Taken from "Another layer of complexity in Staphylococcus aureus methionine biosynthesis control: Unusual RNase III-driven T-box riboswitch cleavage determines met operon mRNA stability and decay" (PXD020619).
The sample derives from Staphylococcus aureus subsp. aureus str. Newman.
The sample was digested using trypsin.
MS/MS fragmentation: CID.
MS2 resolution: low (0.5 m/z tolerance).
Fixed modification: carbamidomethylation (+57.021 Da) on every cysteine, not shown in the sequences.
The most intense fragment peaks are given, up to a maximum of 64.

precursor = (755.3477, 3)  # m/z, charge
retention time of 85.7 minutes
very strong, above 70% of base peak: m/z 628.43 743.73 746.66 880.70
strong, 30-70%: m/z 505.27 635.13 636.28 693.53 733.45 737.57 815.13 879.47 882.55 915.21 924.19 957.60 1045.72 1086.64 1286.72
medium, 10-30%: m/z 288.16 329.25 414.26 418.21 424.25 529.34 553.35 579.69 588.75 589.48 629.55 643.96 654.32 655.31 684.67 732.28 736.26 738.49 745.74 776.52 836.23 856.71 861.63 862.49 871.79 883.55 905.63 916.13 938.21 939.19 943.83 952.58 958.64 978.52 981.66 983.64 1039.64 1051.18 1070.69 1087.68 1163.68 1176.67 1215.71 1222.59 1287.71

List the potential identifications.
DVGLGHYQLSSEVENMSGGER
Confidence: high
Lower-ranked matches: none in contention

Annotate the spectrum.
414.26 a5 | 418.21 y4 | 424.25 b5-H2O | 505.27 y5 | 636.28 y6 | 643.96 b12²⁺ | 693.53 b13²⁺ | 732.28 y7-H2O | 815.13 b15²⁺ | 862.49 y8-NH3 | 879.47 y8 | 880.70 b16²⁺ | 915.21 b17-H2O²⁺ | 924.19 b17²⁺ | 952.58 b18²⁺ | 978.52 y9 | 983.64 b9 | 1045.72 b20²⁺ | 1070.69 b10 | 1286.72 b12 | 1287.71 b12 M+1